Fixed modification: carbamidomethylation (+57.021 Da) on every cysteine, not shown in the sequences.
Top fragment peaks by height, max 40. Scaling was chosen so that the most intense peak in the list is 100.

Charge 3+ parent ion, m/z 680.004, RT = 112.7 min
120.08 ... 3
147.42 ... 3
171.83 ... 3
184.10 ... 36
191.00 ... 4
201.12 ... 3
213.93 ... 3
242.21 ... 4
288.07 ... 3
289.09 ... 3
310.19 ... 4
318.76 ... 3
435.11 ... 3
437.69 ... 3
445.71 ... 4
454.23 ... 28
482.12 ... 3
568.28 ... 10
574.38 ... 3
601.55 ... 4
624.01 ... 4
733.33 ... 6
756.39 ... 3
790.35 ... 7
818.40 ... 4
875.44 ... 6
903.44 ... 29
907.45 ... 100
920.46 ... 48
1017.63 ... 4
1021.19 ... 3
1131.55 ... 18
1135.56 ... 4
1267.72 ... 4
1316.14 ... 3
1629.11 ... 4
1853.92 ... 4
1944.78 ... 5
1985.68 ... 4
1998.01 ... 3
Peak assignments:
mz,ion
120.08,immonium F
201.12,int. TV
445.71,y8-NH3++
454.23,y8++
568.28,y9++
733.33,b6
790.35,b7
875.44,a8
903.44,b8
907.45,y8
1131.55,b9
1135.56,y9
Sequence: M[Oxidation]TSHLFGLK[Succinyl]PNDTVSFK
Confidence: fairly high, 90%
Alternatives: nothing close
Theoretical neutral mass: 2036.9877 Da | Cleavages seen: 4 of 16 | Source protein: NADH-cytochrome b5 reductase 2 (MCR1, P36060) | Organism: Saccharomyces cerevisiae | Observed mass: 2036.990 Da

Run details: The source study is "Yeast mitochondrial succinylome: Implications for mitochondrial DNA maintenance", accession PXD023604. The sample was taken from Saccharomyces cerevisiae. The sample: material: mitochondria (mitoplasts); genotype: wild type; extract: anti-succinyllysine enrichment. Proteins were digested with trypsin. Precursors were fragmented using HCD; instrument: LTQ Orbitrap Elite.